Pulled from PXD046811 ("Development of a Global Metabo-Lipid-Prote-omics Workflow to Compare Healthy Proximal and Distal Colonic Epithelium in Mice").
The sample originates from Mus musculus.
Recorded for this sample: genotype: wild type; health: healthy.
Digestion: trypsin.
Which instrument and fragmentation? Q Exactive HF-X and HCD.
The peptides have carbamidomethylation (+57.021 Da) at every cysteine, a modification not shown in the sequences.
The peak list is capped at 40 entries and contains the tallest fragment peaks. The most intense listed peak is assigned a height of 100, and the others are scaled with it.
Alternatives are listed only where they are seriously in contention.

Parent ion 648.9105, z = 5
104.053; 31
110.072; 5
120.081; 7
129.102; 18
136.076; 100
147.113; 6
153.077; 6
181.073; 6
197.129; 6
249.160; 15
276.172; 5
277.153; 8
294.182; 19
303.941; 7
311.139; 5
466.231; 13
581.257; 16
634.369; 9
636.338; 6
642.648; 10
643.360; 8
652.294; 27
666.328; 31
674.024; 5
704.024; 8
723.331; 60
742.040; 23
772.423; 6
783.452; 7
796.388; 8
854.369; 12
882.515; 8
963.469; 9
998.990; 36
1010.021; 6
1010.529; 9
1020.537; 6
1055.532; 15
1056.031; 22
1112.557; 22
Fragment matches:
- 104.05: immonium M
- 110.07: immonium H
- 120.08: immonium F
- 129.10: y1-18
- 136.08: immonium Y
- 147.11: y1
- 276.17: y2-18
- 277.15: y2-17
- 294.18: y2
- 466.23: y4
- 581.26: y5
- 642.65: b16^3+
- 652.29: y6
- 666.33: b17^3+
- 704.02: b18^3+
- 723.33: y7
- 742.04: b19^3+
- 796.39: b20^3+
- 854.37: y8
- 963.47: b16^2+
- 998.99: b17^2+
- 1055.53: b18^2+
- 1056.03: b18^2+ isotope
- 1112.56: b19^2+
Candidates:
1. LPDGHEFKFPNRLNMEAINYMAADGDFK [0.90]
PTMs: none | Formula: C145H214N38O43S2 | Calculated monoisotopic mass: 3239.5168 Da | Precursor error: -0.2 ppm | Share of listed intensity explained: 82% | Cleavages seen: 11 of 27